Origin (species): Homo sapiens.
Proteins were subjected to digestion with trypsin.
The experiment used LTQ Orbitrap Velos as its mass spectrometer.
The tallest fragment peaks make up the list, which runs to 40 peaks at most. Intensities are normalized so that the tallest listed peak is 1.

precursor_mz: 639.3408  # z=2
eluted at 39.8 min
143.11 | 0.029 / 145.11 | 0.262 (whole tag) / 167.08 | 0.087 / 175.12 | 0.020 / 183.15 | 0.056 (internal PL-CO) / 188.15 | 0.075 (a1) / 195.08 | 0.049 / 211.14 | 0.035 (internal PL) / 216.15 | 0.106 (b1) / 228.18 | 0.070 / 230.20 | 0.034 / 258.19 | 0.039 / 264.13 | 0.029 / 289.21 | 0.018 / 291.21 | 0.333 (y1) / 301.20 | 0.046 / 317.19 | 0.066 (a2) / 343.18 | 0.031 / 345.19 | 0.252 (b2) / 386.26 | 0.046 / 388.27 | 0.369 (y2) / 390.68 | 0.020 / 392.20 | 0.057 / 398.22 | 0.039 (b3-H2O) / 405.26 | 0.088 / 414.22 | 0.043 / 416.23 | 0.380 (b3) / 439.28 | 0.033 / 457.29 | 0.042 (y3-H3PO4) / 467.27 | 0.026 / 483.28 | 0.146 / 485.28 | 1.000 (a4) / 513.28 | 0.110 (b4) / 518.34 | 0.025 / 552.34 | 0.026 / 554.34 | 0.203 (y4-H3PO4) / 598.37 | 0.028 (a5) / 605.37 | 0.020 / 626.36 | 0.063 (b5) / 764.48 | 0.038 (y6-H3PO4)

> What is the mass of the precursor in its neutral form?
By the relation M = (m/z − 1.00728) × 2, M is 1276.667 Da.

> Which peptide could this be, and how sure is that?
* [iTRAQ4plex]-AEAPLPS[Phospho]PK[iTRAQ4plex] [very strong, 99%]

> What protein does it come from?
Neuroblast differentiation-associated protein AHNAK (AHNAK, Q09666), residues 5104 to 5112.

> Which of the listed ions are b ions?
b1, b2, b3, b4 and b5.

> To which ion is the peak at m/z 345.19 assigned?
m/z 345.19 = b2; the first 2 residues (AE), charge 1+.

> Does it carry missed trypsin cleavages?
No site was missed.